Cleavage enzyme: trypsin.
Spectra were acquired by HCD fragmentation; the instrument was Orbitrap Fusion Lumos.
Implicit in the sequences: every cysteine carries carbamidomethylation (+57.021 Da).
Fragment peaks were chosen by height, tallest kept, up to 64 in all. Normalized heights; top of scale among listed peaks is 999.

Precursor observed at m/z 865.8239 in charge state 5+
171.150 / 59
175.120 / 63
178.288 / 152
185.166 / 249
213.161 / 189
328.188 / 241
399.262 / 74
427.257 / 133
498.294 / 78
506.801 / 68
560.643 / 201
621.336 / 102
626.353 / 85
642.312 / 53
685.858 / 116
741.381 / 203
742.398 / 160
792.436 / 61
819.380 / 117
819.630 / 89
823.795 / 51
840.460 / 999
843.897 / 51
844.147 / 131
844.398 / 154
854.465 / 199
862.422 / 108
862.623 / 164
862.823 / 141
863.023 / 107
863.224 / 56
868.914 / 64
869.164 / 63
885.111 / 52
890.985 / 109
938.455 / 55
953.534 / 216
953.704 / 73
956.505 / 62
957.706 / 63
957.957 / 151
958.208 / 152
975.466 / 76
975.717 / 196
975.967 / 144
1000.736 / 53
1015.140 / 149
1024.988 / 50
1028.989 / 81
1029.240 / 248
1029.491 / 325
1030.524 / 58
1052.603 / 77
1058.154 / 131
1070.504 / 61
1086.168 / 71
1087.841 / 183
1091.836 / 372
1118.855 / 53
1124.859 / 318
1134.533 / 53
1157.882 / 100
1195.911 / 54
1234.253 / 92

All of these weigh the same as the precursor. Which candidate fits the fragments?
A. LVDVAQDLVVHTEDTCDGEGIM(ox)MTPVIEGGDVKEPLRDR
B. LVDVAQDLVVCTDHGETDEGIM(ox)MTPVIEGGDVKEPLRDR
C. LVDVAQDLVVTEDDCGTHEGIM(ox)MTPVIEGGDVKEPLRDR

It is C, LVDVAQDLVVTEDDCGTHEGIM(ox)MTPVIEGGDVKEPLRDR. b and y ion matches: 21 for A, 21 for B and 25 for C.

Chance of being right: 90%
Other contenders: LVDVAQDLVVTEDDCGTHEGIMM(ox)TPVIEGGDVKEPLRDR (confidence 5%)
Annotation (first sequence): y1 = 175.120, a2 = 185.166, b2 = 213.161, b3 = 328.188, a4 = 399.262, b4 = 427.257, b5 = 498.294, y8^2+ = 506.801, y15^3+ = 560.643, y11^2+ = 621.336, b6 = 626.353, y12^2+ = 685.858, b7 = 741.381, y13^2+ = 742.398, y15^2+ = 840.460, b8 = 854.465, parent-NH3^5+ = 862.422, parent-NH3^5+ isotope = 862.623, parent-NH3^5+ 2nd isotope = 862.823, parent-NH3^5+ 3rd isotope = 863.023, y24^3+ = 885.111, y16^2+ = 890.985, y25^3+ = 938.455, b9 = 953.534, y17^2+ = 956.505, y27^3+ = 1015.140, b10 = 1052.603, y28^3+ = 1058.154, y29^3+ = 1091.836, y30^3+ = 1124.859, y31^3+ = 1157.882